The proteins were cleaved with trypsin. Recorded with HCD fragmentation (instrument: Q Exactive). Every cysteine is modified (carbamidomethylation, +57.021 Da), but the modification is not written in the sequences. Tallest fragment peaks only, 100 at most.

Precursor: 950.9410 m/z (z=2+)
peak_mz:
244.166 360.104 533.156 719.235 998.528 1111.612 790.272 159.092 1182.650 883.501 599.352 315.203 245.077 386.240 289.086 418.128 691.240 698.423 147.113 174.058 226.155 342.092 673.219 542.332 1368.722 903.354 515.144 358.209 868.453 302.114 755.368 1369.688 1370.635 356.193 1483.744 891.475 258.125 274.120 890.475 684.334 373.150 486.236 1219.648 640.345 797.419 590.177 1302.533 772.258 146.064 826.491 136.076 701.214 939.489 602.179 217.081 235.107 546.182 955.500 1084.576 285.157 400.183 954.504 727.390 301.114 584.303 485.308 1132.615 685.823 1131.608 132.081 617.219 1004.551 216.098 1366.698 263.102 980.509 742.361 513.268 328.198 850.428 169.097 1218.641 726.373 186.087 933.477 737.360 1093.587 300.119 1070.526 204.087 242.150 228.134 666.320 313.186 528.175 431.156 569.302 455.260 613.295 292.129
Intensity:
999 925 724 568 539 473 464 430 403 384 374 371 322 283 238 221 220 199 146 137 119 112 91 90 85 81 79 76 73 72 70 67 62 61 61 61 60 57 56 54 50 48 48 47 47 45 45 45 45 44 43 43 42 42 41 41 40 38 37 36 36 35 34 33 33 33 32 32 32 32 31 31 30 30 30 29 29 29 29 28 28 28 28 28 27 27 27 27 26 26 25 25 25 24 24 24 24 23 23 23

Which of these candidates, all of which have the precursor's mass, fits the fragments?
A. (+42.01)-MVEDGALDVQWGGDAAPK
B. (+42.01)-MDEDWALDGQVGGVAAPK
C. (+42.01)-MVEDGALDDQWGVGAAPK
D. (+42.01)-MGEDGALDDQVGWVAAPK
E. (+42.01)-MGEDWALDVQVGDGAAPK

Option: B; peptide: (+42.01)-MDEDWALDGQVGGVAAPK.

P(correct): 99%
Peak assignments:
y2: 244.166
internal-DED: 360.104
b4: 533.156
b5: 719.235
y11: 998.528
y12: 1111.612
b6: 790.272
imm. W: 159.092
y13: 1182.650
y10: 883.501
y7: 599.352
y3: 315.203
internal-DE: 245.077
y4: 386.240
b2: 289.086
b3: 418.128
a5: 691.240
y8: 698.423
y1: 147.113
b1: 174.058
y2-H2O: 226.155
internal-DED-H2O: 342.092
y6: 542.332
y14: 1368.722
b7: 903.354
b4-H2O: 515.144
internal-DW: 302.114
y15: 1483.744
internal-WA: 258.125
internal-DW-CO: 274.120
internal-DWA: 373.150
internal-DWAL: 486.236
b11: 1302.533
b6-H2O: 772.258
a1: 146.064
internal-DE-CO: 217.081
internal-DEDW: 546.182
internal-GQV: 285.157
internal-DGQV: 400.183
internal-DGQ: 301.114
y5: 485.308
y11-H2O: 980.509
internal-AP: 169.097
internal-GQ: 186.087
internal-VAA: 242.150
internal-QV: 228.134
internal-VGGV: 313.186
internal-EDW: 431.156